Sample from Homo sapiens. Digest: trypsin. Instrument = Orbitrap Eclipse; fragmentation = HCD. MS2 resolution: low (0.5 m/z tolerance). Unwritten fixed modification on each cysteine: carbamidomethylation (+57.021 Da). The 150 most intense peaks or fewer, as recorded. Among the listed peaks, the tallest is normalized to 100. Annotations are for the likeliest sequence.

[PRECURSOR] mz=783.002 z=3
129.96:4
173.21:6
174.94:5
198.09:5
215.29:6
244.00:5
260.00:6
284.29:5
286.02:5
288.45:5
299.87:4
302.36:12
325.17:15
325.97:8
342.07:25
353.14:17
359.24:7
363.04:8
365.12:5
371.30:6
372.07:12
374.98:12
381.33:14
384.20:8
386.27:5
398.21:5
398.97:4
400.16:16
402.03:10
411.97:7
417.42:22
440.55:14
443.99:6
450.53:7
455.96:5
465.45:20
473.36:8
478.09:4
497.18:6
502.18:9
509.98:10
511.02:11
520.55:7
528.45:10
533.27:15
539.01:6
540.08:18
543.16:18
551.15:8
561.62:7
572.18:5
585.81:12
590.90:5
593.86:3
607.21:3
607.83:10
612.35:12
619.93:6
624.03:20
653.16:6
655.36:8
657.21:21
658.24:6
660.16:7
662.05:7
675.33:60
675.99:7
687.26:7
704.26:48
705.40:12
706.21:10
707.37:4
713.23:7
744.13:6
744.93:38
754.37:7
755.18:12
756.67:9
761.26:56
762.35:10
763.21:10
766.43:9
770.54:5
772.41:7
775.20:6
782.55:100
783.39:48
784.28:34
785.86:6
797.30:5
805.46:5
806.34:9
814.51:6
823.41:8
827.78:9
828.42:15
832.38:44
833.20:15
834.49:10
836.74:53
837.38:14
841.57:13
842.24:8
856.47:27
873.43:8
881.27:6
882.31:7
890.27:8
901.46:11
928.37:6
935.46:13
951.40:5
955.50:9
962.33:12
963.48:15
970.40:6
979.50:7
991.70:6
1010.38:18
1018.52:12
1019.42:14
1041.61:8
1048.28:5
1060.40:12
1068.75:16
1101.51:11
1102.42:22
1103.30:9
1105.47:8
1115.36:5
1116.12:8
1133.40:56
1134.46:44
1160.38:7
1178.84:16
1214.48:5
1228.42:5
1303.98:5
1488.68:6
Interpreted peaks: 174.94 y(1) | 342.07 b(5)-H2O | 363.04 y(3) | 381.33 y(7)^2+ | 478.09 y(4) | 551.15 b(13)^2+ | 607.21 y(5) | 607.83 b(14)^2+ | 624.03 y(12)^2+ | 657.21 b(8)-H2O | 658.24 b(8)-H2O iso1 | 675.33 b(8) | 687.26 y(6)-NH3 | 704.26 y(6) | 705.40 y(6) iso1 | 761.26 y(7) | 762.35 y(7) iso1 | 832.38 y(8) | 833.20 y(8) iso1 | 836.74 y(17)^2+ | 901.46 y(18)^2+ | 935.46 b(21)^2+ | 1018.52 y(10) | 1101.51 b(13) | 1102.42 y(23)^2+ | 1133.40 y(11) | 1134.46 y(11) iso1 | 1214.48 b(14)
Leading candidate: SGGGTGEEPGSQGLN[Deamidated]GEAGPEDSTR (strong, 90%)
Modifications: deamidation on N15
Formula: C91H143N29O44
Monoisotopic mass: 2345.9844 Da
Matched intensity: 34%
Protein: Protein phosphatase 1G (PPM1G, O15355)
Protein positions: 173-197